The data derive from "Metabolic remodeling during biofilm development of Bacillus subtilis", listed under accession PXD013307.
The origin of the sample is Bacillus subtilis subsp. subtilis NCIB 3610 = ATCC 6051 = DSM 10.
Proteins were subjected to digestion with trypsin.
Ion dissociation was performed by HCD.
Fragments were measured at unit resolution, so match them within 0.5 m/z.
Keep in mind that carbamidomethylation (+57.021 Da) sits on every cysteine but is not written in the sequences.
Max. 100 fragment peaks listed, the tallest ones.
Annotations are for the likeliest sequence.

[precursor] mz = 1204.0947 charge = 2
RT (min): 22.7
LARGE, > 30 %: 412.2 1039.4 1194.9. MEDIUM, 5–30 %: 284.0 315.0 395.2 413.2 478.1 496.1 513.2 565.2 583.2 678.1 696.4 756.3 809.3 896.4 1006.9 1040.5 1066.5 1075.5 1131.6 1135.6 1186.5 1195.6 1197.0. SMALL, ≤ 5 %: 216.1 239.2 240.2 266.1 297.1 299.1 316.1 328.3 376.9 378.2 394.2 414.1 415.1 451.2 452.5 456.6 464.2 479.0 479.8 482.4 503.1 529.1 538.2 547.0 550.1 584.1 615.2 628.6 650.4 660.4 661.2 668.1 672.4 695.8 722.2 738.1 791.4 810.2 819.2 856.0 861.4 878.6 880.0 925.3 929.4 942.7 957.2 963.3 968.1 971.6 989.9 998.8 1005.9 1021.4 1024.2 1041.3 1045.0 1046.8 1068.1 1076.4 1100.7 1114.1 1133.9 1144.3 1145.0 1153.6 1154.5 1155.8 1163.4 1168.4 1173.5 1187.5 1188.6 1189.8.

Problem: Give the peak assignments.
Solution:
315.0: y_3
412.2: y_4
513.2: y_5
756.3: y_7
1039.4: y_10
1006.9: y_19++
1075.5: y_20++
496.1: b_4
583.2: b_5
696.4: b_6
809.3: b_7
896.4: b_8
1153.6: b_10
297.1: y_3-H2O
1021.4: y_10-H2O
478.1: b_4-H2O
565.2: b_5-H2O
791.4: b_7-H2O
1135.6: b_10-H2O
395.2: y_4-NH3 or b_3
1194.9: precursor-H2O++
413.2: y_4 isotope
584.1: b_5 isotope
810.2: b_7 isotope
1040.5: y_10 isotope

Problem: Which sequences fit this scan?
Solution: EQHTSIISQESKPADNETPPAK (very high)

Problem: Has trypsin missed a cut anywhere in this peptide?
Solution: None were missed.

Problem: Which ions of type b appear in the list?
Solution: b4, b5, b6, b7, b8 and b10.

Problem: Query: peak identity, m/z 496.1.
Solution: The m/z 496.1 peak is b_4, meaning the first 4 residues (EQHT), charge 1+.

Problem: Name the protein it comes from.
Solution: Protein YloV (yloV, O34751), residues 314 to 335.